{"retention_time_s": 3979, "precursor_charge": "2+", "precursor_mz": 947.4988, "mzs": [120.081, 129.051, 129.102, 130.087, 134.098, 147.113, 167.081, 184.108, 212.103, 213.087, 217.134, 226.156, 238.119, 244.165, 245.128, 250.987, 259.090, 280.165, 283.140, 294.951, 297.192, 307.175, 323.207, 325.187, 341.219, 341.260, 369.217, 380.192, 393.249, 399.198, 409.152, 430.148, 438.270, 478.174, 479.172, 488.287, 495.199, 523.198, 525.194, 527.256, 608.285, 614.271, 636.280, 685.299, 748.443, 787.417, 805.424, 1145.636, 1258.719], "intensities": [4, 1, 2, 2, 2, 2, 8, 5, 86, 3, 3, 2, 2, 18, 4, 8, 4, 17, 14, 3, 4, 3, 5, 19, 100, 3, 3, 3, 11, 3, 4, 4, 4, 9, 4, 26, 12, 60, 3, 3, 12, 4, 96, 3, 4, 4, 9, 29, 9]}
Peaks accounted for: y(1)+ (147.113); y(2)+ (244.165); y(3)+ (341.219); y(4)+ (488.287); y(6)+ (748.443); y(11)+ (1145.636); y(12)+ (1258.719); b(4)+ (409.152); b(5)+ (523.198); b(6)+ (636.280); y(1)-H2O+ (129.102); y(1)-NH3+ (130.087); y(2)-H2O+ (226.156); y(3)-H2O+ (323.207); a(5)+ (495.199); a(6)+ (608.285); internal PN-CO (184.108); internal PN (212.103); internal FP-CO (217.134); internal FP (245.128); internal APN (283.140); internal PNL (325.187); internal PAPN (380.192); internal PNLL (438.270); imm F (120.081)
Proposed sequence: C(+39.99)PAPNLLGGPSVFIFPPK (leaning, 70%)
Observed mass: 1892.983 Da

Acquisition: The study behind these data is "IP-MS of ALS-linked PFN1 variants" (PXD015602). Biological source: Homo sapiens. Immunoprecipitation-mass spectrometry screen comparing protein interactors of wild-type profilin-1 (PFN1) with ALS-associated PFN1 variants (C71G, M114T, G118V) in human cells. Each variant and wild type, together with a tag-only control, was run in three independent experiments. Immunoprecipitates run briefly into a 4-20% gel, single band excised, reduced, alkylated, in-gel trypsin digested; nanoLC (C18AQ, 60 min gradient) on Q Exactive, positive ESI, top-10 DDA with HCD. Digest: trypsin. Instrument: Q Exactive (fragmentation by HCD).